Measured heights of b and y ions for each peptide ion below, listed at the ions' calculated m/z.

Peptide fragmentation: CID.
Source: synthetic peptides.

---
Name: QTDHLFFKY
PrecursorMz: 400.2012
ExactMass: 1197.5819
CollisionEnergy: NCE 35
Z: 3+
mz: [457.245,182.081,359.202,485.245,604.313,509.261,535.769,302.660,371.680]
intensity: [100,36,36,36,36,27,27,9,9]
assignment: ["y3","y1","y5^2","y7^2","y4","b8^2","y8^2","y4^2","b6^2"]

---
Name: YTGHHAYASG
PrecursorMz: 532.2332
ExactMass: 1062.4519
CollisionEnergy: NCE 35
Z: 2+
mz: [451.201,494.717,901.395,830.358,799.348,667.295,415.683,163.071,234.108,459.199,397.172,468.209,900.396,265.118,400.178,596.258,605.268,322.140,742.327,334.151]
intensity: [100,85,25,23,14,12,10,7,7,7,6,6,6,4,4,4,4,3,2,1]
assignment: ["b8^2","b9^2","b8","b7","y8","b6","b7^2","y2","y3","b4","y4","y5","y9","b2","y8^2","b5","y6","b3","y7","b6^2"]

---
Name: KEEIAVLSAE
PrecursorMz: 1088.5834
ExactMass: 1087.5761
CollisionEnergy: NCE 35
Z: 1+
mz: [941.530,783.461,870.493,670.377,571.309,500.271,387.187,702.403]
intensity: [100,75,53,41,10,5,2,2]
assignment: ["b9","b7","b8","b6","b5","b4","b3","y7"]

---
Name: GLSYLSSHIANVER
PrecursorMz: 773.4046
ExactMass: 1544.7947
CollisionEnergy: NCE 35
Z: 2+
mz: [1012.517,588.310,925.485,701.394,838.453,534.292,958.499,644.836,688.352,1125.601,403.230,517.273,563.304,845.415,1029.536,1371.690,506.762,744.894,1143.579,708.356,1242.648]
intensity: [100,50,42,38,38,29,29,25,25,25,17,17,12,12,12,12,8,8,8,4,4]
assignment: ["y9","y5","y8","y6","y7","b5","b9","y11^2","y12^2","y10","y3","y4","y10^2","b8","b10","b13","y9^2","y13^2","b11","b7","b12"]